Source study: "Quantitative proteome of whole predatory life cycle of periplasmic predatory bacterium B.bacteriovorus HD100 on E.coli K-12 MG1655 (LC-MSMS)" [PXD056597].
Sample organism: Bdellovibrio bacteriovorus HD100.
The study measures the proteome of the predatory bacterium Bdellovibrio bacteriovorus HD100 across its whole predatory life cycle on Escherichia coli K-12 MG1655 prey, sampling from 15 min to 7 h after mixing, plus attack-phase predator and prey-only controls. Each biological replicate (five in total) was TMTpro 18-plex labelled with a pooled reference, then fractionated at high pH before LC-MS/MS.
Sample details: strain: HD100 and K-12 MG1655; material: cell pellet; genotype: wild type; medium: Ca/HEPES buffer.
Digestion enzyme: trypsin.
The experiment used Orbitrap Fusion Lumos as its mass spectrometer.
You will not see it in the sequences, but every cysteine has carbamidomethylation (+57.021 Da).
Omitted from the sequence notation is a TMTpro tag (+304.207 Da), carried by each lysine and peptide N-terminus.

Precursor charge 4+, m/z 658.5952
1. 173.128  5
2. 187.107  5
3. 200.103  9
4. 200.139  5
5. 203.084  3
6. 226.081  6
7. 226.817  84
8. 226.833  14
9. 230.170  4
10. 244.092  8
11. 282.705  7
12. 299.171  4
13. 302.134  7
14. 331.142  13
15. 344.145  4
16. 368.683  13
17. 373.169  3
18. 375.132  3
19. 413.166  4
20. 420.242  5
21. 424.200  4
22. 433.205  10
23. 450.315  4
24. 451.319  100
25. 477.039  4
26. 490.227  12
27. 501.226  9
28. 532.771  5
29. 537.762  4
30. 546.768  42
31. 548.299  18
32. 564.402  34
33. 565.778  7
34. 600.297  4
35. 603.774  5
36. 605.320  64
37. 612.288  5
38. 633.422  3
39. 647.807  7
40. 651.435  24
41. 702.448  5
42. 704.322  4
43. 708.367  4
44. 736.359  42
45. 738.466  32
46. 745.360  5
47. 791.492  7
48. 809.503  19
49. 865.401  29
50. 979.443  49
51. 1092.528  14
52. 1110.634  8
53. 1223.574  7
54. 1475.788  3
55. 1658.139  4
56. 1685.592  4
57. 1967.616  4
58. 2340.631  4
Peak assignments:
int(VS) 187.107
int(AQ) 200.103
int(MA) 203.084
int(EN-18) 226.081
int(EN) 244.092
y2^2+ 282.705
int(AQV) 299.171
int(VSD) 302.134
int(MAQ) 331.142
int(SDVA) 373.169
int(MEN) 375.132
b1 420.242
y1 451.319
b3 548.299
y2 564.402
b4 605.320
y3-18 633.422
y3 651.435
a5 708.367
b5 736.359
y4 738.466
y5-18 791.492
y5 809.503
b6 865.401
b7 979.443
b8 1092.528
y8 1110.634
b9 1223.574
Sequences that fit:
  DGAGMENLMAQVSDVASSLK (0.99)
Modified residues: only the fixed ones
Monoisotopic mass: 2630.3541 Da
Error: -0.9 ppm
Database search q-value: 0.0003